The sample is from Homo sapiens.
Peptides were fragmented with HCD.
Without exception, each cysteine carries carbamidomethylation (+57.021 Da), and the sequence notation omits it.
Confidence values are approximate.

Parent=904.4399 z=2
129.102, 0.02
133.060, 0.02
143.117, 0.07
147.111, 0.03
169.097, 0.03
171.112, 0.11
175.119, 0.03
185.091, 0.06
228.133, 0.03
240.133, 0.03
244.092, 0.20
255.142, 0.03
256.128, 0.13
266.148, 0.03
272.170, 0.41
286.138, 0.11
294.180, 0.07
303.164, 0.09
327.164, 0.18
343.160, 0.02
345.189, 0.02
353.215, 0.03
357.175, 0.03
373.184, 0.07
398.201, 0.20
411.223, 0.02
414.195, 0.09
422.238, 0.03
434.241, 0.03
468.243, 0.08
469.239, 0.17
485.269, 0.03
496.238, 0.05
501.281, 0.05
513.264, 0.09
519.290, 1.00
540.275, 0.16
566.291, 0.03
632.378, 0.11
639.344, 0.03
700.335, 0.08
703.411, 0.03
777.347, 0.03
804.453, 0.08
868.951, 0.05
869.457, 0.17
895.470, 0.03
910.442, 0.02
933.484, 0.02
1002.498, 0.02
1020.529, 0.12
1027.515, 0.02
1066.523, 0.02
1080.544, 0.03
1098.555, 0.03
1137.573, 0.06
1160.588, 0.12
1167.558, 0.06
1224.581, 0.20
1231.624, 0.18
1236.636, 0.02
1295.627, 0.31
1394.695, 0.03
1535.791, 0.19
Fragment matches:
* 519.290 = y5
* 1295.627 = y13
* 1224.581 = y12
* 244.092 = int DQ
* 1231.624 = y13-CH4SO
* 1160.588 = y12-CH4SO
* 1020.529 = y10
* 171.112 = b2
* 286.138 = b3
* 632.378 = y6
* 414.195 = b4
* 513.264 = b5
* 804.453 = y8
* 373.184 = int PGAF
* 143.117 = a2
* 294.180 = y2
* 1167.558 = y11
* 496.238 = b5-NH3
* 147.111 = y1
* 566.291 = b6-H2O
* 422.238 = y4
* 1394.695 = y14
* 703.411 = y7
* 485.269 = a5
* 357.175 = int LDQ
* 228.133 = int QV
* 343.160 = int DQV
* 129.102 = y1-H2O
Suggested sequence: GLDQVAGM(+15.99)SETALPGAFK
Match confidence: strong, 90%
Could also be: none
Molecular formula: C78H126N20O27S; Backbone bonds with an ion: 14 of 17; Protein's organism: Homo sapiens